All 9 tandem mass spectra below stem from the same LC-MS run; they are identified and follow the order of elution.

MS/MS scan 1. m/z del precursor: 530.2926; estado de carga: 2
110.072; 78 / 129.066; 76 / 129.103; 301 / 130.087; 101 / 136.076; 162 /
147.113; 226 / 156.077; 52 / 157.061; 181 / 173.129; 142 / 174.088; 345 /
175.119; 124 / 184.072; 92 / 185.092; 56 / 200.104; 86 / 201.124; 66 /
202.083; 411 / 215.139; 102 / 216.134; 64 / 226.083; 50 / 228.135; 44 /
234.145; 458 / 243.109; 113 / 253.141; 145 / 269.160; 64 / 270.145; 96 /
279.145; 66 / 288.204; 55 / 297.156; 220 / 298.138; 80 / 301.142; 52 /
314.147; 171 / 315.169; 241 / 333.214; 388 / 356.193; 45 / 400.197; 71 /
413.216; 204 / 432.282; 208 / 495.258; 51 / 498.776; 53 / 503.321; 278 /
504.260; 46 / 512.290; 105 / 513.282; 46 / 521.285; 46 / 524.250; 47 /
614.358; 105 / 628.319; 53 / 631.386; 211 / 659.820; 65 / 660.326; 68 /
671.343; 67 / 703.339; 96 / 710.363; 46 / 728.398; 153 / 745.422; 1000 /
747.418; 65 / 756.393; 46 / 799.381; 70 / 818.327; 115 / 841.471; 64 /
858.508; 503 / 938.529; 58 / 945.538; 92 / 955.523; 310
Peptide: NSLNQAVVSK (secure)
Molecular formula: C44H78N14O16
Theoretical neutral mass: 1058.5720 Da
Precursor error: -1.3 ppm
Assigned peaks: 147.113 -> y1, 234.145 -> y2, 333.214 -> y3, 432.282 -> y4, 503.321 -> y5, 745.422 -> y7, 858.508 -> y8, 945.538 -> y9, 202.083 -> b2, 315.169 -> b3, 129.103 -> y1-H2O, 130.087 -> y1-NH3, 216.134 -> y2-H2O, 614.358 -> y6-NH3, 728.398 -> y7-NH3, 184.072 -> b2-H2O, 297.156 -> b3-H2O, 298.138 -> b3-NH3, 174.088 -> a2, 521.285 -> precursor-H2O^2, 173.129 -> int SL-CO, 200.104 -> int QA, 201.124 -> int SL, 228.135 -> int LN, 243.109 -> int NQ, 314.147 -> int NQA, 356.193 -> int LNQ, 413.216 -> int NQAV

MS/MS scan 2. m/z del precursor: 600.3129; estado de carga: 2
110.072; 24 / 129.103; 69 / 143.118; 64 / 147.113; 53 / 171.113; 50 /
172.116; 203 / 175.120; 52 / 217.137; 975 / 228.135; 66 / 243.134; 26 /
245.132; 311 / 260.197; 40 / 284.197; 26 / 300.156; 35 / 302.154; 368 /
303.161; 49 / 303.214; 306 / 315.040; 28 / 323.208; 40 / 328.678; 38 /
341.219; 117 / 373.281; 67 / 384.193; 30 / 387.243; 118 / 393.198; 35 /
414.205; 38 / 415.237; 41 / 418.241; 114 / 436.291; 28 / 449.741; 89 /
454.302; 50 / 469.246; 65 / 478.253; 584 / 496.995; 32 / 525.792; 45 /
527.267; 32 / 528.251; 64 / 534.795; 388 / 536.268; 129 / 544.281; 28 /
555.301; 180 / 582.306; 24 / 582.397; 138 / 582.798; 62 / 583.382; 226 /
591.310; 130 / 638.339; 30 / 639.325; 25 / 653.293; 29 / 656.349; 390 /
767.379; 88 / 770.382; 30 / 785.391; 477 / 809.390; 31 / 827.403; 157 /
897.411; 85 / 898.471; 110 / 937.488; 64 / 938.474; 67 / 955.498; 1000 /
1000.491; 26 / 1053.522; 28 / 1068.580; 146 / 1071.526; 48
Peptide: MLGLETHDRK (secure)
Molecular formula: C50H86N16O16S
Theoretical neutral mass: 1198.6128 Da
Precursor error: -1.3 ppm
Assigned peaks: 147.113 -> y1, 303.214 -> y2, 418.241 -> y3, 555.301 -> y4, 656.349 -> y5, 328.678 -> y5^2, 785.391 -> y6, 393.198 -> y6^2, 898.471 -> y7, 449.741 -> y7^2, 955.498 -> y8, 478.253 -> y8^2, 1068.580 -> y9, 534.795 -> y9^2, 245.132 -> b2, 302.154 -> b3, 415.237 -> b4, 544.281 -> b5, 897.411 -> b8, 1053.522 -> b9, 527.267 -> b9^2, 129.103 -> y1-H2O, 638.339 -> y5-H2O, 639.325 -> y5-NH3, 767.379 -> y6-H2O, 384.193 -> y6-H2O^2, 937.488 -> y8-H2O, 938.474 -> y8-NH3, 469.246 -> y8-H2O^2, 525.792 -> y9-H2O^2, 217.137 -> a2, 387.243 -> a4, 591.310 -> precursor-H2O^2, 143.118 -> int LG-CO, 171.113 -> int LG, 243.134 -> int LE, 284.197 -> int LGL, 300.156 -> int GLE, 110.072 -> immonium H

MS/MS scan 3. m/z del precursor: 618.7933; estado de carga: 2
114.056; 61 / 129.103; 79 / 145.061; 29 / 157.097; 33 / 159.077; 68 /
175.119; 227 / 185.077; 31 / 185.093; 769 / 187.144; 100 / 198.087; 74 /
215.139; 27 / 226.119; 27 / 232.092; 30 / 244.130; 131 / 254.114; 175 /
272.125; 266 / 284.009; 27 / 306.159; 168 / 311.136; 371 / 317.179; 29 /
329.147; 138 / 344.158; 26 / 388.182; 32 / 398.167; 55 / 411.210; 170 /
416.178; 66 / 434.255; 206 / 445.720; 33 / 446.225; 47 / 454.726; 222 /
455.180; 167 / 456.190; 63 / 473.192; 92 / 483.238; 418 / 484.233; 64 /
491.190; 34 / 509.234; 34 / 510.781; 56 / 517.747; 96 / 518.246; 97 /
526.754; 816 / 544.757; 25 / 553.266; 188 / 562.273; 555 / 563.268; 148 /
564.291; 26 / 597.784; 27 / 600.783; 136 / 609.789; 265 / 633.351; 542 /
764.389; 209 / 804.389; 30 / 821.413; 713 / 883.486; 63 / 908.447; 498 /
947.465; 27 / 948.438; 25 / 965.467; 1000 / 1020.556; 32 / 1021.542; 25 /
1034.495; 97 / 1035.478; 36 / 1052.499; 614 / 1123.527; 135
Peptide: (+42.01)-AASGSGMAQKTW (probable)
Molecular formula: C52H81N15O18S
Theoretical neutral mass: 1235.5605 Da
Precursor error: +9.4 ppm
Assigned peaks: 633.351 -> y5, 764.389 -> y6, 821.413 -> y7, 411.210 -> y7^2, 908.447 -> y8, 454.726 -> y8^2, 965.467 -> y9, 483.238 -> y9^2, 1052.499 -> y10, 526.754 -> y10^2, 1123.527 -> y11, 562.273 -> y11^2, 114.056 -> b1, 185.093 -> b2, 272.125 -> b3, 329.147 -> b4, 804.389 -> y7-NH3, 445.720 -> y8-H2O^2, 947.465 -> y9-H2O, 948.438 -> y9-NH3, 1034.495 -> y10-H2O, 1035.478 -> y10-NH3, 517.747 -> y10-H2O^2, 518.246 -> y10-NH3^2, 553.266 -> y11-H2O^2, 254.114 -> b3-H2O, 311.136 -> b4-H2O, 157.097 -> a2, 244.130 -> a3, 609.789 -> precursor-H2O^2

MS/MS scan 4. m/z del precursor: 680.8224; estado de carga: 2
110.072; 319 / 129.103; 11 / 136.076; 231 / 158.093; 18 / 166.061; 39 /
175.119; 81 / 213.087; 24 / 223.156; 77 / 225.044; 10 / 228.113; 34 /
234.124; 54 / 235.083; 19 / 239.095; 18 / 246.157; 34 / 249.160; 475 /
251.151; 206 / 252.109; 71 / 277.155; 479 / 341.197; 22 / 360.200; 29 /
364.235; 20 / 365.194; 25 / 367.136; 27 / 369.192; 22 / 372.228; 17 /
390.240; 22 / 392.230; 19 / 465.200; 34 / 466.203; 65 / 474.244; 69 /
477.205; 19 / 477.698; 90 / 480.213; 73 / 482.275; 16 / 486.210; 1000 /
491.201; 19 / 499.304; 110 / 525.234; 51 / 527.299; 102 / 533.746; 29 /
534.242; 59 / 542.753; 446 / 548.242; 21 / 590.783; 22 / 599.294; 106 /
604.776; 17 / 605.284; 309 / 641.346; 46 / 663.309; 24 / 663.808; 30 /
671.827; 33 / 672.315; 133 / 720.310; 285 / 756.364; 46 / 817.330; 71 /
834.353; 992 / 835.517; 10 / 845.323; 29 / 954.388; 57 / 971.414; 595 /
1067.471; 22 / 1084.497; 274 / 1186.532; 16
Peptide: YLLHNDMNNAR (secure)
Molecular formula: C57H89N19O18S
Theoretical neutral mass: 1359.6354 Da
Precursor error: -3.8 ppm
Assigned peaks: 175.119 -> y1, 246.157 -> y2, 360.200 -> y3, 474.244 -> y4, 605.284 -> y5, 720.310 -> y6, 834.353 -> y7, 971.414 -> y8, 486.210 -> y8^2, 1084.497 -> y9, 542.753 -> y9^2, 599.294 -> y10^2, 277.155 -> b2, 390.240 -> b3, 527.299 -> b4, 641.346 -> b5, 756.364 -> b6, 1186.532 -> b10, 158.093 -> y1-NH3, 817.330 -> y7-NH3, 954.388 -> y8-NH3, 477.205 -> y8-H2O^2, 477.698 -> y8-NH3^2, 1067.471 -> y9-NH3, 533.746 -> y9-H2O^2, 534.242 -> y9-NH3^2, 590.783 -> y10-NH3^2, 372.228 -> b3-H2O, 249.160 -> a2, 499.304 -> a4, 671.827 -> precursor-H2O^2, 672.315 -> precursor-NH3^2, 223.156 -> int LH-CO, 251.151 -> int LH, 252.109 -> int HN, 364.235 -> int LLH, 365.194 -> int LHN, 367.136 -> int HND, 110.072 -> immonium H, 136.076 -> immonium Y

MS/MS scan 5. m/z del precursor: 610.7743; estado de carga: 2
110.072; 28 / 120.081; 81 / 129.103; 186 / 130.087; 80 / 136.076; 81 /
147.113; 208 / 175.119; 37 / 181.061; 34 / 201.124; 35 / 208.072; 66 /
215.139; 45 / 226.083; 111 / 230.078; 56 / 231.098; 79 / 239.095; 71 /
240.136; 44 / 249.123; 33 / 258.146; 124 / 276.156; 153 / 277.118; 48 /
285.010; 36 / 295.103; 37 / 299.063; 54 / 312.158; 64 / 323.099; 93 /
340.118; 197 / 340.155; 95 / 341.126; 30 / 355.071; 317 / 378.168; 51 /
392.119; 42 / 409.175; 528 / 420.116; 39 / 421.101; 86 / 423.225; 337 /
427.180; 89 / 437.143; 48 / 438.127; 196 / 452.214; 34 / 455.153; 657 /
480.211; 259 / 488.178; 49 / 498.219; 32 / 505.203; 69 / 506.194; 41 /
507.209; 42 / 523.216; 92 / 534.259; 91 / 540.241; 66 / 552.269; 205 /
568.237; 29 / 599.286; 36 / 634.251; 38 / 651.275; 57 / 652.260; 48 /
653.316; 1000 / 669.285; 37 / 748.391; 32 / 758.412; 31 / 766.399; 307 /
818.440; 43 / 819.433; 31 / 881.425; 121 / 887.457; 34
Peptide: (-17.03)-QNNDITEFEK (secure)
Molecular formula: C52H77N13O21
Theoretical neutral mass: 1219.5357 Da
Precursor error: -1.4 ppm
Assigned peaks: 147.113 -> y1, 276.156 -> y2, 423.225 -> y3, 552.269 -> y4, 653.316 -> y5, 766.399 -> y6, 881.425 -> y7, 226.083 -> b2, 455.153 -> b4, 568.237 -> b5, 669.285 -> b6, 129.103 -> y1-H2O, 130.087 -> y1-NH3, 258.146 -> y2-H2O, 534.259 -> y4-H2O, 748.391 -> y6-H2O, 208.072 -> b2-H2O, 323.099 -> b3-NH3, 437.143 -> b4-H2O, 438.127 -> b4-NH3, 651.275 -> b6-H2O, 652.260 -> b6-NH3, 540.241 -> a5, 215.139 -> int IT, 230.078 -> int ND, 231.098 -> int TE, 249.123 -> int EF-CO, 277.118 -> int EF, 378.168 -> int TEF, 507.209 -> int TEFE, 120.081 -> immonium F

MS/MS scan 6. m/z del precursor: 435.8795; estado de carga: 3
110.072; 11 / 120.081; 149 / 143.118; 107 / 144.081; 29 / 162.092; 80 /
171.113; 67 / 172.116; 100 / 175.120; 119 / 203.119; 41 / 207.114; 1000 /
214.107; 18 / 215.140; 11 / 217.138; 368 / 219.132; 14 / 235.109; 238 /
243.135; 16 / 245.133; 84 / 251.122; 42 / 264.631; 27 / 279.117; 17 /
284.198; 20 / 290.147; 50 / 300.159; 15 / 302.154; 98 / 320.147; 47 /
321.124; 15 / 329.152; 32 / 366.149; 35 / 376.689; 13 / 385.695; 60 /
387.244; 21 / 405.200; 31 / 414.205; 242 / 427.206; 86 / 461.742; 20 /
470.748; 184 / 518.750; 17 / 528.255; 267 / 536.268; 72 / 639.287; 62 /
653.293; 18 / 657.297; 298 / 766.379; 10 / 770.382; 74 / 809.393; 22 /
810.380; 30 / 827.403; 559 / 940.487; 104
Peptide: SFMLGLETHDR (secure)
Molecular formula: C56H88N16O18S
Theoretical neutral mass: 1304.6183 Da
Precursor error: -1.3 ppm
Assigned peaks: 175.120 -> y1, 290.147 -> y2, 427.206 -> y3, 214.107 -> y3^2, 528.255 -> y4, 264.631 -> y4^2, 657.297 -> y5, 329.152 -> y5^2, 770.382 -> y6, 385.695 -> y6^2, 827.403 -> y7, 414.205 -> y7^2, 940.487 -> y8, 470.748 -> y8^2, 536.268 -> y9^2, 235.109 -> b2, 366.149 -> b3, 639.287 -> y5-H2O, 320.147 -> y5-H2O^2, 376.689 -> y6-H2O^2, 809.393 -> y7-H2O, 810.380 -> y7-NH3, 405.200 -> y7-H2O^2, 461.742 -> y8-H2O^2, 207.114 -> a2, 143.118 -> int LG-CO, 171.113 -> int LG, 215.140 -> int LE-CO, 217.138 -> int ML-CO, 243.135 -> int LE, 245.133 -> int ML, 251.122 -> int FM-CO, 279.117 -> int FM, 284.198 -> int LGL, 300.159 -> int GLE, 302.154 -> int MLG, 110.072 -> immonium H, 120.081 -> immonium F

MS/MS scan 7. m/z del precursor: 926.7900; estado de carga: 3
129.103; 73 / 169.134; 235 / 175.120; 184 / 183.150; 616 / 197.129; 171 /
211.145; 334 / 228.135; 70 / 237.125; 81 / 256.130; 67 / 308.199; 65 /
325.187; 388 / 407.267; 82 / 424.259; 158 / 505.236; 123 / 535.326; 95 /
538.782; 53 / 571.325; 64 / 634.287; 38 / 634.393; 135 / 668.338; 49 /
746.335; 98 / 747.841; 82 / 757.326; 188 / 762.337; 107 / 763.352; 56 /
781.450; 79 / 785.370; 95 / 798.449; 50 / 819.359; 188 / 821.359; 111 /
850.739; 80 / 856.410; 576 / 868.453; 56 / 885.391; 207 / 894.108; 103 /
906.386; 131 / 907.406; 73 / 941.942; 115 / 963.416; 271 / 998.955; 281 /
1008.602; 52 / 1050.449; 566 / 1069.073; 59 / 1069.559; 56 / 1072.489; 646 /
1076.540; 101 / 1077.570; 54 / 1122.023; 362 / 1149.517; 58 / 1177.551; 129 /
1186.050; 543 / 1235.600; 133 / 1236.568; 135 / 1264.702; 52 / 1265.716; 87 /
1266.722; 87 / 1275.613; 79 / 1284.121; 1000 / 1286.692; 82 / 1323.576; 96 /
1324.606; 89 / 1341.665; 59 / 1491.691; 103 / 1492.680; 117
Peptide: PLPVQVFNLQGAVEPMQIDVDPQED (probable)
Molecular formula: C123H192N30O41S
Theoretical neutral mass: 2777.3582 Da
Precursor error: -3.6 ppm
Assigned peaks: 211.145 -> b2, 308.199 -> b3, 407.267 -> b4, 535.326 -> b5, 634.393 -> b6, 1008.602 -> b9, 1264.702 -> b12, 183.150 -> a2

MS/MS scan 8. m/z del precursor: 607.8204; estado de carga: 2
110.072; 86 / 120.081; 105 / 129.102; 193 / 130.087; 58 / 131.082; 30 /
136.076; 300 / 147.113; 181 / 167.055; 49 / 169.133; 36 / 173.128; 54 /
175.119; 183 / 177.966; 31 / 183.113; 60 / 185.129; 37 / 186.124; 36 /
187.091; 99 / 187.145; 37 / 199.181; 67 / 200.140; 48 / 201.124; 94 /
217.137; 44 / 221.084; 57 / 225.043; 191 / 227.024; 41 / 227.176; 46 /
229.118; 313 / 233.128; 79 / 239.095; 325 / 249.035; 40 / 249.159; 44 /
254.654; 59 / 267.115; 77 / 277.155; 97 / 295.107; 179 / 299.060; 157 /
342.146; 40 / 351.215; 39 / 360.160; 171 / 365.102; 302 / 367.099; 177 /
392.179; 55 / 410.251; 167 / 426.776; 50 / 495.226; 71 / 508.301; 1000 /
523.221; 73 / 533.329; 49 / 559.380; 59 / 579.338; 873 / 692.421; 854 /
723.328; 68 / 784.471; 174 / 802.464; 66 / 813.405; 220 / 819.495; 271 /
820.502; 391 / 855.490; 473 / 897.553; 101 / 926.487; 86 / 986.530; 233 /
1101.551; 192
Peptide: LDMYLAPHVR (secure)
Molecular formula: C55H87N15O14S
Theoretical neutral mass: 1213.6278 Da
Precursor error: -1.2 ppm
Assigned peaks: 175.119 -> y1, 508.301 -> y4, 579.338 -> y5, 692.421 -> y6, 855.490 -> y7, 986.530 -> y8, 1101.551 -> y9, 229.118 -> b2, 360.160 -> b3, 523.221 -> b4, 342.146 -> b3-H2O, 201.124 -> a2, 495.226 -> a4, 185.129 -> int LA, 249.159 -> int YL-CO, 277.155 -> int YL, 110.072 -> immonium H, 136.076 -> immonium Y

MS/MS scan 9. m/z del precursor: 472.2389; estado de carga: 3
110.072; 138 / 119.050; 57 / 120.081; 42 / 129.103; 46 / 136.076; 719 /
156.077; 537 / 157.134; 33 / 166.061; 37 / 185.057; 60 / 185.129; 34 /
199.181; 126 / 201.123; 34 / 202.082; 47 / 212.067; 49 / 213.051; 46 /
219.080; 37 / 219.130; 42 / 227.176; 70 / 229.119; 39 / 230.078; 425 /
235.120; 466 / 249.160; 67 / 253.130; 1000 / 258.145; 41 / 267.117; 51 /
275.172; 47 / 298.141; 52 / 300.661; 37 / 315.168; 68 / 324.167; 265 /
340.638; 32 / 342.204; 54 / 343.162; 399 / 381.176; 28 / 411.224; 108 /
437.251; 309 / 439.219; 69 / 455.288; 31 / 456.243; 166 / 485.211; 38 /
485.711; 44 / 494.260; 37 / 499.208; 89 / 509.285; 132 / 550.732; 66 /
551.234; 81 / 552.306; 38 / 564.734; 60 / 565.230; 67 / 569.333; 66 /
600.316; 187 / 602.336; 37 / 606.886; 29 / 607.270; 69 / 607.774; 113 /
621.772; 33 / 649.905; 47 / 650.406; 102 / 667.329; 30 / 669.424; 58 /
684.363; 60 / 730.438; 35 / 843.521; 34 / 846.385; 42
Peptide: DNLLLDMYLAPH (secure)
Molecular formula: C64H99N15O19S
Theoretical neutral mass: 1413.6962 Da
Precursor error: -1.0 ppm
Assigned peaks: 156.077 -> y1, 253.130 -> y2, 324.167 -> y3, 437.251 -> y4, 219.130 -> y4^2, 600.316 -> y5, 300.661 -> y5^2, 846.385 -> y7, 230.078 -> b2, 343.162 -> b3, 456.243 -> b4, 569.333 -> b5, 684.363 -> b6, 235.120 -> y2-H2O, 212.067 -> b2-H2O, 213.051 -> b2-NH3, 439.219 -> b4-NH3, 552.306 -> b5-NH3, 667.329 -> b6-NH3, 202.082 -> a2, 315.168 -> a3, 157.134 -> int LA-CO, 185.129 -> int LA, 199.181 -> int LL-CO, 201.123 -> int LD-CO, 227.176 -> int LL, 229.119 -> int LD, 342.204 -> int LLD, 455.288 -> int LLLD, 110.072 -> immonium H, 136.076 -> immonium Y

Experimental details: Sample from Homo sapiens. Fragmentation: HCD.